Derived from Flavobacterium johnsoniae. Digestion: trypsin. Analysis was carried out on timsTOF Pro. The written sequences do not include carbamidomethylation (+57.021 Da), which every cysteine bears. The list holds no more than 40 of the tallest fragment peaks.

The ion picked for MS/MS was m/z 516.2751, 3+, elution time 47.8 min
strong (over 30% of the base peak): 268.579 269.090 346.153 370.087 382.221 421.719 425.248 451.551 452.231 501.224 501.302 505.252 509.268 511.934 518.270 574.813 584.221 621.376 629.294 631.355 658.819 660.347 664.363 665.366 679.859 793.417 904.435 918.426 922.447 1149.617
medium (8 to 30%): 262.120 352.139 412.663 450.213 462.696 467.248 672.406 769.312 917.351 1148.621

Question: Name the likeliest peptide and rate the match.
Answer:
1. GNNLLLEEYEKPK 0.99

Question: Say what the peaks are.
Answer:
269.090 b3-17
501.302 y4
509.268 y8-18^2+
518.270 y8^2+
574.813 y9^2+
631.355 y10^2+
664.363 y5
679.859 y11-17^2+
793.417 y6
904.435 y7-18
922.447 y7
1148.621 y9
1149.617 y9 isotope